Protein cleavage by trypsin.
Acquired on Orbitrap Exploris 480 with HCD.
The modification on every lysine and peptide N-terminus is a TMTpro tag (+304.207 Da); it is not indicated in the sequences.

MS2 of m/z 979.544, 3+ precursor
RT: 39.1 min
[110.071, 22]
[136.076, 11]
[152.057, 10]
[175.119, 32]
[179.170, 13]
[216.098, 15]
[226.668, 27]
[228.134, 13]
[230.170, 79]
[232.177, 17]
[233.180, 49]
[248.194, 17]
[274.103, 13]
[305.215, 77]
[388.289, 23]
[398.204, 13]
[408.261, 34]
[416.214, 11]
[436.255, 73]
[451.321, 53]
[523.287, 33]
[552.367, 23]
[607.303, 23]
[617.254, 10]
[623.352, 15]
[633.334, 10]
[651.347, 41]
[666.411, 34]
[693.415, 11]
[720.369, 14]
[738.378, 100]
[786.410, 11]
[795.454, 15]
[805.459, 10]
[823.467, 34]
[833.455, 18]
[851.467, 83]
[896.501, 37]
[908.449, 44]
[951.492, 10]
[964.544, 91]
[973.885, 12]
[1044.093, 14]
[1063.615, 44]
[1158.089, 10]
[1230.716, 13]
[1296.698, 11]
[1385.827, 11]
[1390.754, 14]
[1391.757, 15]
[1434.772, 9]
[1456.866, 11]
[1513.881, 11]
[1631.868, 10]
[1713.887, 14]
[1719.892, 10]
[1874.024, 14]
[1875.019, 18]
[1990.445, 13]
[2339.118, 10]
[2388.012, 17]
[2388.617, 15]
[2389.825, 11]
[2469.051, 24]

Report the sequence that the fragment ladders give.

The 3+ precursor at m/z 979.544 corresponds to a neutral mass of 2935.610 Da.

Take water plus a proton (19.018) as the start and read the y series from the C-terminus:
y1 451.321: +432.303 = K(+304.21)
y2 552.367: +101.046 = T
y3 666.411: +114.044 = N
y4 795.454: +129.043 = E
y5 896.501: +101.047 = T
y7 1385.827: +489.326 = possibly G + K(+304.21)
y8 1456.866: +71.039 = A
y9 1513.881: +57.015 = G
y? 1874.024: +360.143 = a gap (residues unknown)
Gap between the last y ion and the whole peptide (MH+): 1062.59 = a gap (residues unknown)

Reading from the N-terminal end, the b series starts at a proton (1.007):
b1 436.255: +435.248 = M with the terminal +304.21
b2 523.287: +87.032 = S
b3 651.347: +128.060 = Q
b4 738.378: +87.031 = S
b5 851.467: +113.089 = L/I
b6 964.544: +113.077 = L/I
b7 1063.615: +99.071 = V

Sequence with mass gaps: MSQSLLV(360.143 Da)GA(489.326 Da)TENTK. L = Leu or Ile.

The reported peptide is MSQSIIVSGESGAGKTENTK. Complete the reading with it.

360.143 = SGES (calculated 360.128)
489.326 = GK[+304.2071] (calculated 489.324)
The peptide's calculated mass is 2935.611 Da.

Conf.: very high
Matched peaks:
* 738.378 = b4
* 964.544 = b6
* 851.467 = b5
* 305.215 = intact tag
* 436.255 = b1
* 451.321 = y1
* 1063.615 = b7
* 651.347 = b3
* 896.501 = y5
* 408.261 = a1
* 823.467 = a5
* 666.411 = y3
* 523.287 = b2
* 552.367 = y2
* 833.455 = b5-H2O
* 1875.019 = y13+i
* 623.352 = a3
* 216.098 = int(SQ)
* 795.454 = y4
* 720.369 = b4-H2O
* 1874.024 = y13
* 274.103 = int(SGE)
* 416.214 = int(SQSI)
* 1385.827 = y7
* 1513.881 = y9
* 1456.866 = y8
* 693.415 = y7²⁺
* 633.334 = b3-H2O